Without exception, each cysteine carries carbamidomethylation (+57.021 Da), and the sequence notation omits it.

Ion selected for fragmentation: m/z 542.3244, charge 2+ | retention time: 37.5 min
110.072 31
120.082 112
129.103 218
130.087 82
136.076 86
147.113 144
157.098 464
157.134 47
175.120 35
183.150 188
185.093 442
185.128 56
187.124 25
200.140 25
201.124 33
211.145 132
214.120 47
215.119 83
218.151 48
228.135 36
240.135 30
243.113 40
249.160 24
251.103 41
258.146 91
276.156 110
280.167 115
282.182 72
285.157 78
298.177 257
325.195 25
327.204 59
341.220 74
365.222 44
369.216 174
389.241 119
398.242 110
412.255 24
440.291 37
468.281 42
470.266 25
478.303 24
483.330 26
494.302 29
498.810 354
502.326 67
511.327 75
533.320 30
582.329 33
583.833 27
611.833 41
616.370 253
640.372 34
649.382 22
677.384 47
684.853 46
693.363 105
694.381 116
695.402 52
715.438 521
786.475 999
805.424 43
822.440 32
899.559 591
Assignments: y1 +K = 147.113 | y2 +E = 276.156 | y3 +L = 389.241 | y4 +L = 502.326 | y5 +N = 616.370 | y6 +V = 715.438 | y7 +A = 786.475 | y8 +L = 899.559 | y9++ +P = 498.810 | b2 +SP = 185.093 | b3 +L = 298.177 | b4 +A = 369.216 | b5 +V = 468.281 | b6 +N = 582.329 | y1-H2O = 129.103 | y1-NH3 = 130.087 | y2-H2O = 258.146 | b3-H2O = 280.167 | a2 = 157.098 | a4 = 341.220 | a5 = 440.291 | precursor-H2O++ = 533.320 | int. LA-CO = 157.134 | int. PL-CO = 183.150 | int. LA = 185.128 | int. NL-CO = 200.140 | int. PL = 211.145 | int. VN = 214.120 | int. NL = 228.135 | int. PLA = 282.182 | int. AVN = 285.157 | int. VNL = 327.204 | int. LAVN = 398.242 | int. NLLE = 470.266
Best hit: SPLAVNLLEK, 99%
PTMs: none; Formula: C49H86N12O15; Calculated monoisotopic mass: 1082.6336 Da; Error: +0.6 ppm; Matched intensity: 81%; Source protein: Mitogen-activated protein kinase 12 (MAPK12, P53778); Protein positions: 281-290; Species: Homo sapiens; Order not fixed by the main ion series: none

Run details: The biological material was derived from Homo sapiens. For these spectra the fragmentation method was HCD.